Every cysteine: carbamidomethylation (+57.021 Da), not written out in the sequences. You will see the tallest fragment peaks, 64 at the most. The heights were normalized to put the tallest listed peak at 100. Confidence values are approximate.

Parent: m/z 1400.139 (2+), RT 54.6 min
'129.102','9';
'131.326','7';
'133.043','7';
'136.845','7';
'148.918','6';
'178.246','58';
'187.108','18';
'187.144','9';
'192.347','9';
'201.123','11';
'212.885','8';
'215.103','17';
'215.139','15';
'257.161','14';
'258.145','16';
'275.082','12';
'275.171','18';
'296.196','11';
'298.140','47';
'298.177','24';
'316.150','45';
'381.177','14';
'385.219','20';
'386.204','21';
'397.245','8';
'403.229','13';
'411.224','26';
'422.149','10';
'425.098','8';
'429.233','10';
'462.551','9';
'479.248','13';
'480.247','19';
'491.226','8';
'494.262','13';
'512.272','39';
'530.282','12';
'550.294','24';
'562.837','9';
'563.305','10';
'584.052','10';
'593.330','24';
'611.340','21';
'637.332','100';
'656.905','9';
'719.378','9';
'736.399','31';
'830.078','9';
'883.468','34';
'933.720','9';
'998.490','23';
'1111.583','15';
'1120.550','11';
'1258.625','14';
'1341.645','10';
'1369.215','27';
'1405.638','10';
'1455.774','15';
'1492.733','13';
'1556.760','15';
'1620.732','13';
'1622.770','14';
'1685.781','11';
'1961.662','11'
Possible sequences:
#1 DVTITVCNFETNM[+15.9949]M[+15.9949]LDFVSFQQK | 0.99
Formula: C121H187N29O41S3
Calculated monoisotopic mass: 2798.2601 Da
Matched intensity: 64%
Bonds covered: 15 of 22
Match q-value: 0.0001
Observed mass: 2798.263 Da
Ion assignments: {"y2": 275.171, "y3": 403.229, "y4": 550.294, "y5": 637.332, "y6": 736.399, "y7": 883.468, "y8": 998.490, "y9": 1111.583, "y10": 1258.625, "y11": 1405.638, "y13": 1620.732, "b2": 215.103, "b3": 316.150, "b4": 429.233, "b5": 530.282, "y1-H2O": 129.102, "y2-H2O": 257.161, "y2-NH3": 258.145, "y3-H2O": 385.219, "y3-NH3": 386.204, "y6-NH3": 719.378, "y11-CH4SO": 1341.645, "y14-CH4SO": 1685.781, "b3-H2O": 298.140, "b4-H2O": 411.224, "b5-H2O": 512.272, "b6-H2O": 611.340, "a2": 187.108, "int. TI-CO": 187.144, "int. VT": 201.123, "int. TI": 215.139, "int. CN": 275.082, "int. CNF": 422.149, "int. SFQQ": 491.226, "imm. C(cam)": 133.043}

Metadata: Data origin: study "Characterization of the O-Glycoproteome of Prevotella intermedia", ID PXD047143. Taxon: Prevotella intermedia ATCC 25611 = DSM 20706. The proteins underwent trypsin digestion. Analysis was carried out on Orbitrap Fusion Lumos.